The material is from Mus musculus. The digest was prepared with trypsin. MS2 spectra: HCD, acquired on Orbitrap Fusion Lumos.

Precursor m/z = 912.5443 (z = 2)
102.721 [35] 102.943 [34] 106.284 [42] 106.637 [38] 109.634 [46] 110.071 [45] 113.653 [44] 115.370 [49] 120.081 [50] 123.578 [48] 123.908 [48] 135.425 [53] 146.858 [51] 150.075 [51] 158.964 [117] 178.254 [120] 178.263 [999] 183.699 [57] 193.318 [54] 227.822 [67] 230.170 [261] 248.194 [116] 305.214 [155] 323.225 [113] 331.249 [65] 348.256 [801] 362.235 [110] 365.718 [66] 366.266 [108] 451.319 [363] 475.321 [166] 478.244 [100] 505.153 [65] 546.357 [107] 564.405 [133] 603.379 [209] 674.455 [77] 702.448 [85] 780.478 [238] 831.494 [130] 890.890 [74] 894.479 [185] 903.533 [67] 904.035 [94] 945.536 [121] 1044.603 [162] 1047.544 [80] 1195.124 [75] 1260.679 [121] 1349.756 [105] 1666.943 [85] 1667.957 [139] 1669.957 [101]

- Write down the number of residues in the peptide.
  12 residues.

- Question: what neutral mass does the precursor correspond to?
  It comes to 1823.074 Da, via (m/z − 1.00728) × 2.

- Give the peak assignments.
  y1 +K(tmtpro) = 451.319 | y2 +L = 564.405 | y4 +SE = 780.478 | y10 = 1349.756 | b1 +(tmtpro)-G = 362.235 | b2 +L = 475.321 | b3 +A = 546.357 | b4 +G = 603.379 | b5 +V = 702.448 | b6 +E = 831.494 | b7 +N = 945.536 | b8 +V = 1044.603 | b10 +SE = 1260.679 | a5 = 674.455 | precursor-H2O++ = 903.533 | precursor-NH3++ = 904.035 | cleaved tag = 305.214

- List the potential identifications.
    (tmtpro)-GLAGVENVSELK(tmtpro) (prob. 99%)

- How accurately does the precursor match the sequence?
  The calculated m/z is 912.5398, so the error is +5.0 ppm.

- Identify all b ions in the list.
  b1, b2, b3, b4, b5, b6, b7, b8 and b10.

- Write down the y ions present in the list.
  y1, y2, y4 and y10.

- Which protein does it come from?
  Glycogen phosphorylase, muscle form (Pygm, Q9WUB3), residues 18 to 29.